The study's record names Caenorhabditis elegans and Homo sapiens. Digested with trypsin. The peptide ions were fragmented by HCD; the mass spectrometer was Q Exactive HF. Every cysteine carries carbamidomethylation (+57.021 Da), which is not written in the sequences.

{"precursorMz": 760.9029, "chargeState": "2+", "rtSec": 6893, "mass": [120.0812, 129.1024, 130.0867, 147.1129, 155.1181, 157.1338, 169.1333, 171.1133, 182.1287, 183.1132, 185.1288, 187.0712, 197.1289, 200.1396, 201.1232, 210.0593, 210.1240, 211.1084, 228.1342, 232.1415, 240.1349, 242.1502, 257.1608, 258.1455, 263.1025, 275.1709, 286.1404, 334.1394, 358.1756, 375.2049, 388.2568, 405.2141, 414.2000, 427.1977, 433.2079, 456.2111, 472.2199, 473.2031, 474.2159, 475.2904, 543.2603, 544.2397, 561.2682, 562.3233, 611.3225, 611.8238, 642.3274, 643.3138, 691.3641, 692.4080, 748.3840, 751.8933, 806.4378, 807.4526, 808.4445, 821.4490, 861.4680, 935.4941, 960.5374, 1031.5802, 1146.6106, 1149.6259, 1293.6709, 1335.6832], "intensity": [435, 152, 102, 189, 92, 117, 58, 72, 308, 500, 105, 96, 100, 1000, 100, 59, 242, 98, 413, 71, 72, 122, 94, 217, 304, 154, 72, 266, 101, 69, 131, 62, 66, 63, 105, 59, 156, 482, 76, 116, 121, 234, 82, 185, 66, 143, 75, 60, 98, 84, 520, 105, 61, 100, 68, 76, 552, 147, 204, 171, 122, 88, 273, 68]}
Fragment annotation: 147.1129 is y(1), 275.1709 is y(2), 388.2568 is y(3), 475.2904 is y(4), 562.3233 is y(5), 691.3641 is y(6), 748.3840 is y(7), 861.4680 is y(8), 960.5374 is y(9), 1031.5802 is y(10), 1146.6106 is y(11), 1293.6709 is y(12), 228.1342 is b(2), 375.2049 is b(3), 561.2682 is b(5), 129.1024 is y(1)-H2O, 130.0867 is y(1)-NH3, 257.1608 is y(2)-H2O, 258.1455 is y(2)-NH3, 210.1240 is b(2)-H2O, 211.1084 is b(2)-NH3, 358.1756 is b(3)-NH3, 472.2199 is b(4)-H2O, 473.2031 is b(4)-NH3, 543.2603 is b(5)-H2O, 544.2397 is b(5)-NH3, 642.3274 is b(6)-H2O, 643.3138 is b(6)-NH3, 200.1396 is a(2), 751.8933 is p-H2O^2, 171.1133 is int. AV, 183.1132 is int. SL-H2O, 187.0712 is int. DA, 201.1232 is int. SL, 242.1502 is int. LQ, 263.1025 is int. FD, 286.1404 is int. DAV, 334.1394 is int. FDA, 433.2079 is int. VFDA, 120.0812 is immonium F
Sequence: QVFDAVLGESSLQK
Confidence: 0.99
Competing matches: nothing close
Error: +2.0 ppm | Bonds covered: 12 of 13 | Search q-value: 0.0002 | Taxon: Caenorhabditis elegans | Stretches of unproven order: Q1-V2